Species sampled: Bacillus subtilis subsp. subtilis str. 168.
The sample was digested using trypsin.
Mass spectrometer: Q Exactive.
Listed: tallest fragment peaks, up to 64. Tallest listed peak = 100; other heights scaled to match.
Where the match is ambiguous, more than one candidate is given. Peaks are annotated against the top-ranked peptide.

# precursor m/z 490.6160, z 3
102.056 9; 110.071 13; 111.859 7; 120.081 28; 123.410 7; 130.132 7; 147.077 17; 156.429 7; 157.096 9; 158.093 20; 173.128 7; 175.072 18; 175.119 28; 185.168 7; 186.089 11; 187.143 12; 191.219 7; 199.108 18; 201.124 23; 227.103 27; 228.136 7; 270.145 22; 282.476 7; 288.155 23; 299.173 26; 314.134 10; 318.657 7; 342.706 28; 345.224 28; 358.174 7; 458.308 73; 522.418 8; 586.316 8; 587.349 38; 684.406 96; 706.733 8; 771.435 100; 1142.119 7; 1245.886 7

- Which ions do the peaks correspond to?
  y1 175.119, y3 345.224, y4 458.308, y5 587.349, y6 684.406, y6^2 342.706, y7 771.435, b2 175.072, b3 288.155, b6 586.316, y1-NH3 158.093, b3-H2O 270.145, a2 147.077, int(SL-CO) 173.128, int(NA) 186.089, int(PE-CO) 199.108, int(SL) 201.124, int(PE) 227.103, int(LN) 228.136, int(LNA) 299.173, int(SPE) 314.134, E immonium 102.056

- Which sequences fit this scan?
  SSLLNAISPELGLR (0.99)

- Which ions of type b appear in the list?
  b2, b3 and b6.

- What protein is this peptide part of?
  Small ribosomal subunit biogenesis GTPase RsgA (rsgA, O34530), residues 178 to 191.

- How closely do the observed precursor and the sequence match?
  The calculated value is m/z 490.6156, and the resulting error is +0.8 ppm.

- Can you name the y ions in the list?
  y1, y3, y4, y5, y6 and y7.